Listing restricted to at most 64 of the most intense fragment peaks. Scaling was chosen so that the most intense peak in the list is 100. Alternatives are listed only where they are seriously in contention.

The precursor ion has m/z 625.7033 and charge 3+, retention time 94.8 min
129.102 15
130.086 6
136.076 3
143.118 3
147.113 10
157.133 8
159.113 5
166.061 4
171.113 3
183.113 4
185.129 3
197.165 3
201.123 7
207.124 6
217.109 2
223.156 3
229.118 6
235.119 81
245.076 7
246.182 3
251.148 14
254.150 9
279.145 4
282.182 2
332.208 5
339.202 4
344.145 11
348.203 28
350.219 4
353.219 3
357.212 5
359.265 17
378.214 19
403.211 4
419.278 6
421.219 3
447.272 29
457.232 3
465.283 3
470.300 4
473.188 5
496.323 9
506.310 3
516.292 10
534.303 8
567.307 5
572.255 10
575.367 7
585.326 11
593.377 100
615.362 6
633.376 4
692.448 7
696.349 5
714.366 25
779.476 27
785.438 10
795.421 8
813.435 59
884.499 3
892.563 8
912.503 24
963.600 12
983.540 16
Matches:
1. KLDLDEVVALSVPHLVK	99%
Mods: none
Backbone bonds with an ion: 14 of 16
Protein's organism: Priestia megaterium
Observed mass: 1874.088 Da
Order taken from the database: K1-D3
Matched peaks: y1+ +K = 147.113, y2+ +V = 246.182, y3+ +L = 359.265, y4+ +H = 496.323, y5+ +P = 593.377, y6+ +V = 692.448, y7+ +S = 779.476, y8+ +L = 892.563, y9+ +A = 963.600, b3+ +KLD = 357.212, b4+ +L = 470.300, b5+ +D = 585.326, b6+ +E = 714.366, b7+ +V = 813.435, b8+ +V = 912.503, b9+ +A = 983.540, y1-H2O+ = 129.102, y1-NH3+ = 130.086, b3-H2O+ = 339.202, b5-H2O+ = 567.307, b6-H2O+ = 696.349, b7-H2O+ = 795.421, a7+ = 785.438, int. VA-CO = 143.118, int. AL-CO = 157.133, int. VA = 171.113, int. LS-H2O = 183.113, int. AL = 185.129, int. LS = 201.123, int. PH-CO = 207.124, int. HL-CO = 223.156, int. LD = 229.118, int. PH = 235.119, int. DE = 245.076, int. HL = 251.148, int. DLD = 344.145, int. PHL = 348.203, int. HLV = 350.219, int. SVPH = 421.219, int. VPHL = 447.272, int. LDLD = 457.232, int. DLDE = 473.188

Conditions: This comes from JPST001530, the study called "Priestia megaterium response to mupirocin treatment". The material is from Priestia megaterium NBRC 15308 = ATCC 14581. Experimental condition: strain: NBRC 15308 (ATCC 14581). The peptides result from digestion with trypsin. Instrument for these spectra: Q Exactive.